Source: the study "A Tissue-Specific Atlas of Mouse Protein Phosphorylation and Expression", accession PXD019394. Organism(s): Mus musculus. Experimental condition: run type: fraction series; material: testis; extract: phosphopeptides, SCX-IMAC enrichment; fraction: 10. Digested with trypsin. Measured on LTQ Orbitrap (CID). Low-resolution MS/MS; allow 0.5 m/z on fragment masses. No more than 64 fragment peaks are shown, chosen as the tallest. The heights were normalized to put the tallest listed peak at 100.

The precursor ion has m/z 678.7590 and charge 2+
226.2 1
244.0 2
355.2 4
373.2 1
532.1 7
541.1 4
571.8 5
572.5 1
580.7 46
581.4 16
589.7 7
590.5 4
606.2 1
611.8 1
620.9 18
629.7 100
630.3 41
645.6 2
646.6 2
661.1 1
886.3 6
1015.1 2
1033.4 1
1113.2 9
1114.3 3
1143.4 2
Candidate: RGS(ph)RS(ph)S(ph)IEPK (prob. 0.70)
Observed mass: 1355.503 Da
Peak annotations: 244.0 y2, 355.2 y3-H2O, 373.2 y3, 606.2 b5-H3PO4, 629.7 p-H3PO4(2+), 886.3 b7-H3PO4, 1113.2 b8, 1114.3 b8+i